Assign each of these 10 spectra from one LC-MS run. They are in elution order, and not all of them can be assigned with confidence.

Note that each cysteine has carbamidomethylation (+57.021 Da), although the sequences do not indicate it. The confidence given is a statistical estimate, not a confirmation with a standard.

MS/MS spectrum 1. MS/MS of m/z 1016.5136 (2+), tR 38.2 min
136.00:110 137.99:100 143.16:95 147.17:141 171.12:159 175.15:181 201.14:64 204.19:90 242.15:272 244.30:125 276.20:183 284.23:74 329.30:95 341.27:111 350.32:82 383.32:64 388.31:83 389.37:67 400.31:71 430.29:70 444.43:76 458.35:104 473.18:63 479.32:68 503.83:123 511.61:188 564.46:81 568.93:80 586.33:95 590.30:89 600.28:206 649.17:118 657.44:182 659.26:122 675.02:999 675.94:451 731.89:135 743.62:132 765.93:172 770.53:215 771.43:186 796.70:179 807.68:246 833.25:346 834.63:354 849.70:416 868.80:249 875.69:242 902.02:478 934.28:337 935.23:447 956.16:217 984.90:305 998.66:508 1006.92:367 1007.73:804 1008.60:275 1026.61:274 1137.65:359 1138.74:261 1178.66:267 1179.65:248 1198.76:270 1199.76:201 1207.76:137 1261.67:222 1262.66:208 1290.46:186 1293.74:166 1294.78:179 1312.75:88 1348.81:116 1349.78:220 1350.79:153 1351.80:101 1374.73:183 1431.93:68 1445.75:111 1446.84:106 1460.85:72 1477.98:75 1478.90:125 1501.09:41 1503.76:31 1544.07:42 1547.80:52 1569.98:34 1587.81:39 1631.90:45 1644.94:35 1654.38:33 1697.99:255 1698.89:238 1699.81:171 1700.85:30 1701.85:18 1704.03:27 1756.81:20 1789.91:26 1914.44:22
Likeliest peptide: KEAAWAISNATSGGSPDQIK picked at isotope +1 (confidence 0.40)
Ions assigned:
- prec-H2O^2+, 1006.92
- y(2)-H2O, 242.15
- y(13), 1261.67
- b(7), 770.53
- y(13) iso1, 1262.66
- y(5), 600.28
- y(14), 1374.73
- b(6), 657.44
- y(1), 147.17
- y(15), 1445.75
- y(15) iso1, 1446.84
- b(3), 329.30
- b(5), 586.33
- y(3), 388.31
- b(4), 400.31
- b(15), 1431.93
- b(4)-NH3, 383.32
- y(16), 1631.90
- y(18)-NH3, 1756.81

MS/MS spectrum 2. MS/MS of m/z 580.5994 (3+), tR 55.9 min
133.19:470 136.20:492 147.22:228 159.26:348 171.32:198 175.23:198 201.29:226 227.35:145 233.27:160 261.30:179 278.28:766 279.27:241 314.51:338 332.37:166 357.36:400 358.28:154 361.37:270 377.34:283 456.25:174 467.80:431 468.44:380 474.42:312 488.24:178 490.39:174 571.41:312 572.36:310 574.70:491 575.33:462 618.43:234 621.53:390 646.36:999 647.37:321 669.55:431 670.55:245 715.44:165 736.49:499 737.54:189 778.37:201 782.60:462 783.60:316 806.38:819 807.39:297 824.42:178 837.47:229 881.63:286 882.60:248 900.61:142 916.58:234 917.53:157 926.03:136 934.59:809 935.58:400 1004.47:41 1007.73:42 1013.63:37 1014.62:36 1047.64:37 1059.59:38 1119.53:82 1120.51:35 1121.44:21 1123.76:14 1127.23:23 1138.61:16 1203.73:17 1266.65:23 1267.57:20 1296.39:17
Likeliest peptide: (+42.01)-RCESACPTDFLSVR (confidence 0.80)
Ions assigned:
- b(5), 646.36
- b(6), 806.38
- y(8), 934.59
- y(6), 736.49
- prec-H2O^3+, 574.70
- b(4), 575.33
- y(8)^2+, 467.80
- y(8) iso1, 935.58
- y(5), 621.53
- b(5) iso1, 647.37
- y(4), 474.42
- b(6) iso1, 807.39
- y(3), 361.37
- y(8)-H2O, 916.58
- y(7), 837.47
- a(6), 778.37
- b(2)-H2O^2+ or a(1), 171.32
- y(1), 175.23
- y(6) iso1, 737.54
- b(3), 488.24
- y(8)-H2O iso1, 917.53
- b(9), 1119.53
- b(8), 1004.47
- b(9) iso1, 1120.51
- b(10), 1266.65
- b(10) iso1, 1267.57

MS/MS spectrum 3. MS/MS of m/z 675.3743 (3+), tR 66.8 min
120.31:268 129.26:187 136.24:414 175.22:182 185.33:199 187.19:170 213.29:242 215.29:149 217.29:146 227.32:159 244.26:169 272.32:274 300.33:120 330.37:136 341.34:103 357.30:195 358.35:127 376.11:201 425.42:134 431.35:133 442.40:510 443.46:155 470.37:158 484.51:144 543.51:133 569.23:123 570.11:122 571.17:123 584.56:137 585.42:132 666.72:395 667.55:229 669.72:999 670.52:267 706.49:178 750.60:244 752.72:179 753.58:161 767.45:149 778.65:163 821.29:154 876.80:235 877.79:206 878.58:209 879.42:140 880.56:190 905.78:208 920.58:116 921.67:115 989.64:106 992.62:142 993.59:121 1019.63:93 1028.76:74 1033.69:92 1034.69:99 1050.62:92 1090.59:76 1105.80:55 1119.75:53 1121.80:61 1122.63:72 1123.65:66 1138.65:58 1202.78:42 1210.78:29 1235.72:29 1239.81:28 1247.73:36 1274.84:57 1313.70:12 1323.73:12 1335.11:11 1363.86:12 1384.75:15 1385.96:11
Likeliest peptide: (+42.01)-LNNHGTLGALLQHEVLPR (confidence 0.85)
Ions assigned:
- prec-H2O^3+, 669.72
- y(2), 272.32
- y(6), 750.60
- y(7), 878.58
- y(6)^2+, 376.11
- y(1), 175.22
- y(14)^2+, 752.72
- b(13)^2+, 706.49
- y(15)^2+, 821.29
- y(4), 484.51
- y(7) iso1, 879.42
- b(8)^2+, 425.42
- b(9), 920.58
- b(10), 1033.69
- b(12), 1274.84

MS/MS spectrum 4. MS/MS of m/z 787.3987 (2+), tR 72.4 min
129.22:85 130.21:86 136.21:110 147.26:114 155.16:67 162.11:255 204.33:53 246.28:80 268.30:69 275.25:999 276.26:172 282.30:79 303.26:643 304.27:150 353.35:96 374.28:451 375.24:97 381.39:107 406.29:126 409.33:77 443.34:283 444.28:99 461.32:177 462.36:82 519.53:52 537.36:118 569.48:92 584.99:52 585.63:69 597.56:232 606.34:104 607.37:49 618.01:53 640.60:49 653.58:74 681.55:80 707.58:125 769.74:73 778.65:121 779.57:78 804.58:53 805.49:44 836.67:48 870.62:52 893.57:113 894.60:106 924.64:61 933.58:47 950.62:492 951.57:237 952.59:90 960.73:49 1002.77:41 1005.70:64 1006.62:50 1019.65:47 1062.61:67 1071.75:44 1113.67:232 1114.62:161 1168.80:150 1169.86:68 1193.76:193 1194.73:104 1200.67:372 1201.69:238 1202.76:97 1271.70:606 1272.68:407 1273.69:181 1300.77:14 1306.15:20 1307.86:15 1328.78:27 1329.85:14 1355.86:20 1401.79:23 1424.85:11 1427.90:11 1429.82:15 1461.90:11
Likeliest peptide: (+26.02)-IYASYGGEGIQYVK (confidence 0.80)
Ions assigned:
- a(2), 275.25
- b(2), 303.26
- y(12), 1271.70
- y(9), 950.62
- b(3), 374.28
- y(12) iso1, 1272.68
- y(11), 1200.67
- b(4)-H2O, 443.34
- y(11) iso1, 1201.69
- y(9) iso1, 951.57
- y(10), 1113.67
- b(4), 461.32
- y(10) iso1, 1114.62
- y(6), 707.58
- prec-H2O^2+, 778.65
- y(4), 537.36
- y(1), 147.26
- y(8), 893.57
- imm(Y), 136.21
- b(5)-H2O, 606.34
- b(4)-H2O iso1, 444.28
- b(3) iso1, 375.24
- y(1)-NH3, 130.21
- y(1)-H2O, 129.22
- b(6), 681.55
- y(2), 246.28
- y(3), 409.33
- b(9), 924.64
- y(7), 836.67
- y(9)-NH3, 933.58
- b(10)-H2O, 1019.65
- b(12), 1328.78
- b(12) iso1, 1329.85
- b(13), 1427.90

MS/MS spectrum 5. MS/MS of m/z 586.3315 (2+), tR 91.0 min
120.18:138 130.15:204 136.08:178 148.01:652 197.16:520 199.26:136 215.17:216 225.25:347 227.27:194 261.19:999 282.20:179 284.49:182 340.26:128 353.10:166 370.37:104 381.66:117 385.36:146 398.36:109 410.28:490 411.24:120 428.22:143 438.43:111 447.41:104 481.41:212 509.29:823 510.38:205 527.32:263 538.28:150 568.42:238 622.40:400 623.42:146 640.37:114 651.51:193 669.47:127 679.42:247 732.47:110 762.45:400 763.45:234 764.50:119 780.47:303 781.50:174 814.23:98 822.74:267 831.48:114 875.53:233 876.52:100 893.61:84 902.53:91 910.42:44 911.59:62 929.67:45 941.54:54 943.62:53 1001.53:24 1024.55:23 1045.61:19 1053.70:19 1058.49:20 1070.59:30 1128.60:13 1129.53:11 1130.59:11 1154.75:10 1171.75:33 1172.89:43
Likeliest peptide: no reliable match

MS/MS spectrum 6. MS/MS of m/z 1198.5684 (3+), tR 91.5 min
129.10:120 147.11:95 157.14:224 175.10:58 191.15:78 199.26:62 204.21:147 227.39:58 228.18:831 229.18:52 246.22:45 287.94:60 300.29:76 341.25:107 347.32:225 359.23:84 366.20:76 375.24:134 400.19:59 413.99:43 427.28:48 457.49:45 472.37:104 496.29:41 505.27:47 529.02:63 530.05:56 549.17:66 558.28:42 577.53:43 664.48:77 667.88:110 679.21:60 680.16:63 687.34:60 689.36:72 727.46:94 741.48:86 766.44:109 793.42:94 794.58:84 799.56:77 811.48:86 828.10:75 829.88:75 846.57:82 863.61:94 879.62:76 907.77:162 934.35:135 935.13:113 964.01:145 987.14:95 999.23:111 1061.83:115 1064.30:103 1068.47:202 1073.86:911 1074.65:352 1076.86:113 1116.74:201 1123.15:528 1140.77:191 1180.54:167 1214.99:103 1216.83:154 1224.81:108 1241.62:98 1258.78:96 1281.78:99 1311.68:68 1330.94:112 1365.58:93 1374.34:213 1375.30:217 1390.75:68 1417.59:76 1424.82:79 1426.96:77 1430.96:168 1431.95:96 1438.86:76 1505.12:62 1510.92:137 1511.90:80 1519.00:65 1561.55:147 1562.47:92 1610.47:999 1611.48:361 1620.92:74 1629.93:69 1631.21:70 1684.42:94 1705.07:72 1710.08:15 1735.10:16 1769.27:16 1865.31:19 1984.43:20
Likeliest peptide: GVAFPTCISVNN(+0.98)TVGHFSPLASDESVLEDGDMVK (confidence 0.40); GVAFPTCISVN(+0.98)NTVGHFSPLASDESVLEDGDMVK (confidence 0.15)
Ions assigned, assuming the first:
- y(30)^2+, 1610.47
- y(30)^3+, 1073.86
- b(3), 228.18
- y(31)^3+, 1123.15
- a(4), 347.32
- b(2), 157.14
- y(21)^2+, 1116.74
- y(27)^2+, 1430.96
- y(29)^2+, 1561.55
- b(4), 375.24
- a(2) or y(1)-H2O, 129.10
- y(25)^2+, 1330.94
- y(23)^2+, 1224.81
- b(5), 472.37
- y(24)^2+, 1281.78
- y(1), 147.11
- y(7), 793.42
- y(3)-H2O, 359.23
- b(8), 846.57
- y(6), 664.48
- y(16), 1705.07
- y(5), 549.17
- b(15), 1519.00
- y(2), 246.22

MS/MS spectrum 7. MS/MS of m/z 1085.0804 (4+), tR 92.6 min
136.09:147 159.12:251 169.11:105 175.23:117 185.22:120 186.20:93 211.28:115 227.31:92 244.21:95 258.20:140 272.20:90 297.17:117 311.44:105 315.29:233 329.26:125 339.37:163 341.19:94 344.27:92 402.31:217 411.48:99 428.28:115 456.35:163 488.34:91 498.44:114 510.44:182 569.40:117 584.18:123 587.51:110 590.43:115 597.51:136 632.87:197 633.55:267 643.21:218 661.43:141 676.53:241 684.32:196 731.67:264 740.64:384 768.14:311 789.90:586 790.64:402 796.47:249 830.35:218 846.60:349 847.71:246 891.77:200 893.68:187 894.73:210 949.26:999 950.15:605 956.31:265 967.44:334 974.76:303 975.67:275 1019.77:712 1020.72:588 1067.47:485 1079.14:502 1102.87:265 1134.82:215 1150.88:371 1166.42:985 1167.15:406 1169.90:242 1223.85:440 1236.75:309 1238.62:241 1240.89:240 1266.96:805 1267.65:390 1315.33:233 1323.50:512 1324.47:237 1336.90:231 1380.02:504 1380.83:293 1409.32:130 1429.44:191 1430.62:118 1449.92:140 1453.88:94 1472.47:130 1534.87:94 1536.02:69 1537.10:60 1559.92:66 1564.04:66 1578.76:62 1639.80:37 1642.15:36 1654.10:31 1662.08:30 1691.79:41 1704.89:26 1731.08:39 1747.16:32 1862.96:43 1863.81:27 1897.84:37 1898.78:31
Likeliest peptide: RGNILELGPENASQVILSNPVLNEGALEELM(+15.99)KDQYLKPK picked at isotope +1 (confidence 0.60); RGNILELGPENASQVILSNP(+15.99)VLNEGALEELMKDQYLKPK picked at isotope +1 (confidence 0.15); RGNILELGPENASQVILSN(+0.98)PVLNEGALEELM(+15.99)KDQYLKPK (confidence 0.05)
Ions assigned, assuming the first:
- y(9), 1166.42
- y(22)^2+, 1266.96
- b(15)^2+, 789.90
- y(23)^2+, 1323.50
- y(24)^2+, 1380.02
- b(10), 1079.14
- b(14)^2+, 740.64
- b(16)^2+, 846.60
- y(36)^3+, 1336.90
- b(12)^2+, 632.87
- y(25)^2+, 1429.44
- b(15), 1578.76
- b(16), 1691.79

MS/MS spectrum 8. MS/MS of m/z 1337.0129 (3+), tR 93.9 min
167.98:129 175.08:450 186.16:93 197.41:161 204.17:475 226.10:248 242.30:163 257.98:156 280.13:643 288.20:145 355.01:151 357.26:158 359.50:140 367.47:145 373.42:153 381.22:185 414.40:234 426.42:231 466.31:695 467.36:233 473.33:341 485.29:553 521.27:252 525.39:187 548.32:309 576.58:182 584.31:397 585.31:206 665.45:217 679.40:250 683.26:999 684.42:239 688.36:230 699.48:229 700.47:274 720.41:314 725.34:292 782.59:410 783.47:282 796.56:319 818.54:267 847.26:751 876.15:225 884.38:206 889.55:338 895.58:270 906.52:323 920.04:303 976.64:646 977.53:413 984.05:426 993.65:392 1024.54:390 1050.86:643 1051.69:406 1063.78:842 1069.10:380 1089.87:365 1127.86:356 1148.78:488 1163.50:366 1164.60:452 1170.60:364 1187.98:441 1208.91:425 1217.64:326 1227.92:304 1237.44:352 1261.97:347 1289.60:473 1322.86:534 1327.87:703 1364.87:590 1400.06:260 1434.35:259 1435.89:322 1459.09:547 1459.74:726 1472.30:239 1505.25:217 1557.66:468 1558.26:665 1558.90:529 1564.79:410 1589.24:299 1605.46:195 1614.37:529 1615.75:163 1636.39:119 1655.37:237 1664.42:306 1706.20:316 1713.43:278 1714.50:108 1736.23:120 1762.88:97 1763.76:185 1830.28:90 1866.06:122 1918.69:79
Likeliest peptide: VASVQVVVIPVPYKDAN(+0.98)TQGIYDACTATASALCEAGIR (confidence 0.45); VASVQVVVIPVPYKDANTQGIYDACTATASALCEAGIR picked at isotope +1 (confidence 0.35); VASVQVVVIPVPYKDANTQ(+0.98)GIYDACTATASALCEAGIR (confidence 0.10)
Ions assigned, assuming the first:
- b(7), 683.26
- y(27)^2+, 1459.74
- y(9), 976.64
- b(5), 485.29
- y(30)^2+, 1614.37
- y(11), 1148.78
- y(29)^2+, 1557.66
- y(1), 175.08
- y(9) iso1, 977.53
- b(8), 782.59
- b(6), 584.31
- y(8), 889.55
- y(32)^2+, 1713.43
- b(9), 895.58
- y(7), 818.54
- b(7) iso1, 684.42
- y(6)-NH3, 688.36
- b(7)-H2O, 665.45
- y(30)-H2O^2+, 1605.46
- b(4), 357.26
- b(3), 257.98
- y(2), 288.20
- y(33)^2+ or b(17)-H2O, 1762.88

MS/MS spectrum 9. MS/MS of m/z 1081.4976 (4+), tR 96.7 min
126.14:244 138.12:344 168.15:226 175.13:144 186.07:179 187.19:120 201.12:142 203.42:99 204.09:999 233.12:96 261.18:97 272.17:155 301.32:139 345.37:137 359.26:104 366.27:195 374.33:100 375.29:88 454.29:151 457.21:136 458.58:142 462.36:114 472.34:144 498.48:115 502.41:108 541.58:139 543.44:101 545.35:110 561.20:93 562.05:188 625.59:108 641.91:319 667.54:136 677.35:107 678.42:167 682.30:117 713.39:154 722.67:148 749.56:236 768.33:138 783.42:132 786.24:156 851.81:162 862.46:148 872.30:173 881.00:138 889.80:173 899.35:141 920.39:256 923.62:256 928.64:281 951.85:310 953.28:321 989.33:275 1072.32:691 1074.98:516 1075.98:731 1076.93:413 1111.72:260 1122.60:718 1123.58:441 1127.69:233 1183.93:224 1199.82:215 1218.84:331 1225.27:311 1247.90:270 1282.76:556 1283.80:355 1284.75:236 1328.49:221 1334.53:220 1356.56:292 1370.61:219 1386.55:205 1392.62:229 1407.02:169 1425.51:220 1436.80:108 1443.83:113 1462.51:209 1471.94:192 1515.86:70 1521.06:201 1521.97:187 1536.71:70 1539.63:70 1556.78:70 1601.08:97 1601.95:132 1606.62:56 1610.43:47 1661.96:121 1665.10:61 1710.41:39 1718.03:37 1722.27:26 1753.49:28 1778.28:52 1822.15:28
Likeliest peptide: MSASIVADTAQCFSTHHFACLVGYGASAVCPYLALETCR picked at isotope +1 (confidence 0.85)
Ions assigned:
- y(9), 1122.60
- y(10), 1282.76
- y(9) iso1, 1123.58
- y(10) iso1, 1283.80
- y(10)^2+, 641.91
- y(25)^3+ or b(27)-H2O^3+, 951.85
- y(6), 749.56
- b(26)^2+, 1392.62
- b(24)^2+, 1328.49
- b(29)^2+, 1521.06
- y(9)^2+, 562.05
- y(5), 678.42
- b(3)-H2O, 272.17
- y(7), 862.46
- y(1), 175.13
- b(5)-H2O, 472.34
- a(5), 462.36
- b(4)-H2O, 359.26
- b(30)^2+, 1601.08
- y(13), 1539.63
- b(33)-H2O^2+, 1778.28

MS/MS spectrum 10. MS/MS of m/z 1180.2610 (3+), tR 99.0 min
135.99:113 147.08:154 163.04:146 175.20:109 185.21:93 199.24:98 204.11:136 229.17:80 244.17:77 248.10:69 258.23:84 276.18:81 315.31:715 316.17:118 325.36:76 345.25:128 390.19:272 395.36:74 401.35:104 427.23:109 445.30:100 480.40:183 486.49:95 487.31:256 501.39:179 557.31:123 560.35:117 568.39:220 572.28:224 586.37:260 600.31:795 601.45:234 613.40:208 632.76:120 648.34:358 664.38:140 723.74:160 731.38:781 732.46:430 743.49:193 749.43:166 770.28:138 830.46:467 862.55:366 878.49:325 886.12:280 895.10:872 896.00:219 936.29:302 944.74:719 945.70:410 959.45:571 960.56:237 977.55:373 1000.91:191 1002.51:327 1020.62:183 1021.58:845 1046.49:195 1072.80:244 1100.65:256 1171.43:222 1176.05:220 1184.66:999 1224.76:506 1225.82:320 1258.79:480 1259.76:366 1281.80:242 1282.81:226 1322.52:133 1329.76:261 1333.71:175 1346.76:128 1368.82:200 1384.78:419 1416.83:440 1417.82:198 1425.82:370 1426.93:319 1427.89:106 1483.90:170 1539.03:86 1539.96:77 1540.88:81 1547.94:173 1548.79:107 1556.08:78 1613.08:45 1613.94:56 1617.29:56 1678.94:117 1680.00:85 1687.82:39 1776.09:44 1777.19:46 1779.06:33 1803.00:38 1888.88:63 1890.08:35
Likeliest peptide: ATANSPSSSSSGGEIIENVVIIGSGPAGYTAAIYAAR (confidence 0.90)
Ions assigned:
- b(19)^2+, 895.10
- b(20)^2+, 944.74
- b(7)^2+, 315.31
- b(11)-H2O, 959.45
- y(12), 1224.76
- b(11), 977.55
- y(15), 1425.82
- y(12) iso1, 1225.82
- y(15) iso1, 1426.93
- b(19)-H2O^2+, 886.12
- y(13) or y(26)^2+, 1281.80
- b(11)-H2O iso1, 960.56
- y(14), 1368.82
- b(21)^2+, 1000.91
- y(4), 480.40
- b(15), 1333.71
- y(32)^2+, 1547.94
- y(6), 664.38
- y(16)^2+, 770.28
- imm(Y), 135.99
- b(5)-H2O, 427.23
- y(1), 175.20
- b(5), 445.30
- y(16) or y(32)-H2O^2+, 1539.03
- y(2)-NH3, 229.17
- b(3), 244.17

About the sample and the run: The biological source of the sample is Arabidopsis thaliana. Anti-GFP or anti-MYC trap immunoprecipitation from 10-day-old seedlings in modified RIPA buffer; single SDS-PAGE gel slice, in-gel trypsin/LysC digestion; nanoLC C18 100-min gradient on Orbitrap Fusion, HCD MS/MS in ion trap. Conditions of this sample: material: seedlings; time: 10 days old. The protease here was trypsin. Instrument: Orbitrap Fusion. MS2 resolution: low (0.5 m/z tolerance).